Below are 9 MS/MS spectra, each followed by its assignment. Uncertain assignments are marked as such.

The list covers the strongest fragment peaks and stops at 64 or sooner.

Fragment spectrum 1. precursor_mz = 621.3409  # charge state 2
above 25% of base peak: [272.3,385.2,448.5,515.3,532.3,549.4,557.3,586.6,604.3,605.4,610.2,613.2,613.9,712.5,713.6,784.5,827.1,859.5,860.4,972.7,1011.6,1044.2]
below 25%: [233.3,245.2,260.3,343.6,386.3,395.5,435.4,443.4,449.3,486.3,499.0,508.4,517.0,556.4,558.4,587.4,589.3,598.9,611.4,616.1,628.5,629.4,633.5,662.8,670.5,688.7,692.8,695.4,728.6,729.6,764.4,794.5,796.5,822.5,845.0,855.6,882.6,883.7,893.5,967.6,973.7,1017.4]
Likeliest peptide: unknown

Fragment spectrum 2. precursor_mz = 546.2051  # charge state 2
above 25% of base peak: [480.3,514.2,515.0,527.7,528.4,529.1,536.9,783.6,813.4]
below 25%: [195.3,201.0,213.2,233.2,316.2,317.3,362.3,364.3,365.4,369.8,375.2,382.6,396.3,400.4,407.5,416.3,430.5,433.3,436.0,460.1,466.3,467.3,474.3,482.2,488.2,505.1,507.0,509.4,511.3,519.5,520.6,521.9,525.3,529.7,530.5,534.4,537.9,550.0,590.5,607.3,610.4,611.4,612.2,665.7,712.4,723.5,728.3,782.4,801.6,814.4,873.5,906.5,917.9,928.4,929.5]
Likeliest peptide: unidentified

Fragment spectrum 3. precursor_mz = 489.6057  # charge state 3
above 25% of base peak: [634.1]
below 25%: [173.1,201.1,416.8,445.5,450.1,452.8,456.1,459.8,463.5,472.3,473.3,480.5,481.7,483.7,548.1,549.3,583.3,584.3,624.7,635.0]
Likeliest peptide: unknown

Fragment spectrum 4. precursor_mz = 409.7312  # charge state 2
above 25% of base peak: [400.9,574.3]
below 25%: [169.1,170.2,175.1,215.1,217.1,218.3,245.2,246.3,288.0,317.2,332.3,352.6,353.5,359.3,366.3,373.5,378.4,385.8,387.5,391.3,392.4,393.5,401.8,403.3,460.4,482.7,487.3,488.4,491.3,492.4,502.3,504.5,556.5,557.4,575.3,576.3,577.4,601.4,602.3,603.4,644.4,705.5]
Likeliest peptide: LMSQALR [high]
Calculated mass: 817.4480 Da; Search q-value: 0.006
Labelled peaks: {"a2": 217.1, "b2": 245.2, "b3": 332.3, "y3": 359.3, "prec-H2O^2+": 400.9, "y4": 487.3, "y4 13C": 488.4, "y5-H2O": 556.5, "y5": 574.3, "y5 13C": 575.3, "y6": 705.5}

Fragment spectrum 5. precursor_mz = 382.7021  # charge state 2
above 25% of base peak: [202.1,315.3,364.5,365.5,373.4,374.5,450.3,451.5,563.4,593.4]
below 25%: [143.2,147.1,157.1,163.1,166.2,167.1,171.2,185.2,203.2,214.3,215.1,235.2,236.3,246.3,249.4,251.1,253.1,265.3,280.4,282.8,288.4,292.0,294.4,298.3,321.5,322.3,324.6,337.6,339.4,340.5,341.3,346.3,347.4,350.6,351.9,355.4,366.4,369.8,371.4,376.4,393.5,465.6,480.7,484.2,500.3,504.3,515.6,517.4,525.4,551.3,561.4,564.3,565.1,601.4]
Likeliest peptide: unassigned

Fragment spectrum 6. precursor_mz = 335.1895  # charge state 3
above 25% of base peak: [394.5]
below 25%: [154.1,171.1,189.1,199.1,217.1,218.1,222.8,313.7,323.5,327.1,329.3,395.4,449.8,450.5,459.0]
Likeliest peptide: none found

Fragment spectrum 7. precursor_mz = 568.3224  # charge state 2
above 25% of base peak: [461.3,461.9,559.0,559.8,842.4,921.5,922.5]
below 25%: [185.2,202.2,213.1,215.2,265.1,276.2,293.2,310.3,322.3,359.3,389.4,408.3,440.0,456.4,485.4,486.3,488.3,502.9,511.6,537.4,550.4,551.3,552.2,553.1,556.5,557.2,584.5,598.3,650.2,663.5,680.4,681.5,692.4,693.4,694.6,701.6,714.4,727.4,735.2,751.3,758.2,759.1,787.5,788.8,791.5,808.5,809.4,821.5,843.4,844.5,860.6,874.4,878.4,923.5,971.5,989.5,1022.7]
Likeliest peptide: LTLQQYIEK [very high]
Calculated mass: 1134.6285 Da; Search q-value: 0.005
Labelled peaks: {"b2": 215.2, "y2": 276.2, "b3-H2O": 310.3, "y3": 389.4, "b4": 456.4, "y7^2+": 461.3, "y8-H2O^2+": 502.9, "y4": 552.2, "y4 13C": 553.1, "prec-H2O^2+": 559.0, "b5": 584.5, "y5": 680.4, "y5 13C": 681.5, "y6-NH3": 791.5, "y6": 808.5, "y6 13C": 809.4, "b7-H2O": 842.4, "b7-H2O 13C": 843.4, "b7": 860.6, "y7": 921.5, "b8-H2O": 971.5, "b8": 989.5, "y8": 1022.7}

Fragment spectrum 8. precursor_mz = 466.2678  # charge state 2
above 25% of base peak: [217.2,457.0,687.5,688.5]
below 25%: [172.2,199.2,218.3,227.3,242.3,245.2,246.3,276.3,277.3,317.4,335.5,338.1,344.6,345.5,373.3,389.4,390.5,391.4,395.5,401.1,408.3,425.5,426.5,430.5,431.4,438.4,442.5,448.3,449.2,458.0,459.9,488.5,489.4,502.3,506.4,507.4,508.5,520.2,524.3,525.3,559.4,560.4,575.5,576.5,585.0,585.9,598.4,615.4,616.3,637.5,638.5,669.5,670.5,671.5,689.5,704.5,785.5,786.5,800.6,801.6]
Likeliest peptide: MLQELGLK [high]
Calculated mass: 930.5208 Da; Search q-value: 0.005
Labelled peaks: {"a2": 217.2, "b2": 245.2, "y3": 317.4, "b3": 373.3, "y4": 430.5, "y4 13C": 431.4, "prec-H2O^2+": 457.0, "y5": 559.4, "y5 13C": 560.4, "b5": 615.4, "b5 13C": 616.3, "y6-H2O": 669.5, "y6-NH3": 670.5, "y6-NH3 13C": 671.5, "y6": 687.5, "y6 13C": 688.5, "b7": 785.5, "y7": 800.6, "y7 13C": 801.6}

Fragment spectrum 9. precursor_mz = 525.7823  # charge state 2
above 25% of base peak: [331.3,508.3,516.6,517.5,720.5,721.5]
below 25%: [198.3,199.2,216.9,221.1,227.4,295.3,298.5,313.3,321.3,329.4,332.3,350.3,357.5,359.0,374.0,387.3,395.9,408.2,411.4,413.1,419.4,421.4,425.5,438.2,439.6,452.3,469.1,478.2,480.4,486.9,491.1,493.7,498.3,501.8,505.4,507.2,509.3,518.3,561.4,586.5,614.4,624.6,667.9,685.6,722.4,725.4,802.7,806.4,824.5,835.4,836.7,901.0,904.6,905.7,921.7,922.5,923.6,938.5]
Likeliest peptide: no reliable match

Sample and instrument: Organisms in this study: Bathymodiolus thermophilus and Bathymodiolus azoricus. Conditions of this sample: material: gill tissue. Proteolytic enzyme: trypsin. Fragment m/z values are accurate only to about 0.5.